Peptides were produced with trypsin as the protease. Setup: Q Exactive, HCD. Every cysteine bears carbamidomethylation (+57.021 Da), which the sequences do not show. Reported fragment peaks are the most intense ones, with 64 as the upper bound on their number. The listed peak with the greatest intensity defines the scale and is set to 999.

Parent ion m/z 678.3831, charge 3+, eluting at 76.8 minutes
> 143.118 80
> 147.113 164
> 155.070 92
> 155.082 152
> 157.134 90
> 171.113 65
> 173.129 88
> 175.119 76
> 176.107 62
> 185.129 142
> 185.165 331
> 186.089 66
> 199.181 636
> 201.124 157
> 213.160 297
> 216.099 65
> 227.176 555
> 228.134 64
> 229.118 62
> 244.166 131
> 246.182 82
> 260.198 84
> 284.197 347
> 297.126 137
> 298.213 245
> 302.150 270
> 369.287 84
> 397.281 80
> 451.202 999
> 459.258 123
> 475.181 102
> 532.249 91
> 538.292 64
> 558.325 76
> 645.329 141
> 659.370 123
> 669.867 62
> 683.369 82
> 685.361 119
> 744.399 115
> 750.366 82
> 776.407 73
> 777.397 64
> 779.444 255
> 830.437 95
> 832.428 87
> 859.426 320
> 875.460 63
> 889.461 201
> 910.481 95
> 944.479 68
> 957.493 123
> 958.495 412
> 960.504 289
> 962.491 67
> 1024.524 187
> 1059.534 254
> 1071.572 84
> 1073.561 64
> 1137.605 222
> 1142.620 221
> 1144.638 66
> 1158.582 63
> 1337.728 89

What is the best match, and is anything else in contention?
ILAVNGQSIINMPHADIVK
Confidence in the match: secure, 99%

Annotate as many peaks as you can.
- y1, 147.113
- y2, 246.182
- y7, 779.444
- y8, 910.481
- y9, 1024.524
- y10, 1137.605
- y12, 1337.728
- b2, 227.176
- b3, 298.213
- b4, 397.281
- a2, 199.181
- a4, 369.287
Apparently also in the isolation window: LVAIVDVIDQNR, 2+, precursor 677.89. Ions: y1 175.119, b2 213.160, b3 284.197, y4 532.249, y5 645.329, y6 744.399, y7 859.426, y8 958.495, y10 1142.620